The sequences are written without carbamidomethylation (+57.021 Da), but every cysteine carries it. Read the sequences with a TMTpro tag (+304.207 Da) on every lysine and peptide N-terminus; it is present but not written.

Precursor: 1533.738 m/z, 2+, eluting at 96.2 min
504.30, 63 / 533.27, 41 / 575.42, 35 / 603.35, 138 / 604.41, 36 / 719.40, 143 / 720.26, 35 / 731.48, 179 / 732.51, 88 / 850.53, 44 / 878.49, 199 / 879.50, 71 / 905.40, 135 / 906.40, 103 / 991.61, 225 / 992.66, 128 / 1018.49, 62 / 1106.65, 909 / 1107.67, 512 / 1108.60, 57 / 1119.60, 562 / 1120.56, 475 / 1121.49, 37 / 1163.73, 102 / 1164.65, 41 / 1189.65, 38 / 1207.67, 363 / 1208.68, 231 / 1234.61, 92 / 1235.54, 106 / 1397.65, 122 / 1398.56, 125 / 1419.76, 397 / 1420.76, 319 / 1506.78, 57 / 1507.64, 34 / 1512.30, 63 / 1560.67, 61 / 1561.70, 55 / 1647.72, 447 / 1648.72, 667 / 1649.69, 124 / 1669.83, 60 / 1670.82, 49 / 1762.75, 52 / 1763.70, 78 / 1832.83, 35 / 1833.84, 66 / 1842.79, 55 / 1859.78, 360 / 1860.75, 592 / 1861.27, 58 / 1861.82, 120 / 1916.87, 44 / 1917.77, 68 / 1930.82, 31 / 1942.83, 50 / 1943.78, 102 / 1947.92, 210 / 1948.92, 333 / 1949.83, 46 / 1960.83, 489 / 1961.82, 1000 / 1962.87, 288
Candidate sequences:
  AAGVQFLDTPDSYYDTLGEWAGETR, probability 99%
Modified residues: only the fixed ones; Intensity explained: 66%; Bonds covered: 17 of 24; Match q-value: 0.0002; Protein: 4-hydroxyphenylpyruvate dioxygenase (KY5_3070c, A0A291Q949); Location: 290-314; Organism: Streptomyces formicae; Observed mass: 3065.461 Da; Order taken from the database: A1-G3, G18-E19, A21-R25
Assignments: 504.30: b3, 533.27: y5, 575.42: a4, 603.35: b4, 604.41: b4 iso1, 719.40: y6, 720.26: y6 iso1, 731.48: b5, 732.51: b5 iso1, 850.53: a6, 878.49: b6, 879.50: b6 iso1, 905.40: y8, 991.61: b7, 992.66: b7 iso1, 1018.49: y9, 1106.65: b8, 1107.67: b8 iso1, 1119.60: y10, 1120.56: y10 iso1, 1189.65: b9-H2O, 1207.67: b9, 1208.68: b9 iso1, 1234.61: y11, 1397.65: y12, 1398.56: y12 iso1, 1419.76: b11, 1420.76: b11 iso1, 1506.78: b12, 1507.64: b12 iso1, 1560.67: y13, 1561.70: y13 iso1, 1647.72: y14, 1669.83: b13, 1670.82: b13 iso1, 1762.75: y15, 1832.83: b14, 1842.79: y16-NH3, 1859.78: y16, 1930.82: b15-NH3, 1942.83: y17-H2O, 1943.78: y17-NH3, 1947.92: b15, 1960.83: y17

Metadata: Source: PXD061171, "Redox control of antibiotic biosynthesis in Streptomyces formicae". The sample was prepared from Streptomyces formicae. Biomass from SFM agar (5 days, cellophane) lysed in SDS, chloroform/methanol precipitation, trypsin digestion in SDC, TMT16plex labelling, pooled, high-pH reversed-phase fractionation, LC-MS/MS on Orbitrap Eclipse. Sample conditions: material: whole-cell biomass; medium: SFM agar; time: 5 days growth. Enzyme used for proteolysis: trypsin. The instrument in this experiment was Orbitrap Eclipse; ions were fragmented by CID. The fragment scans are low resolution (about ±0.5 m/z).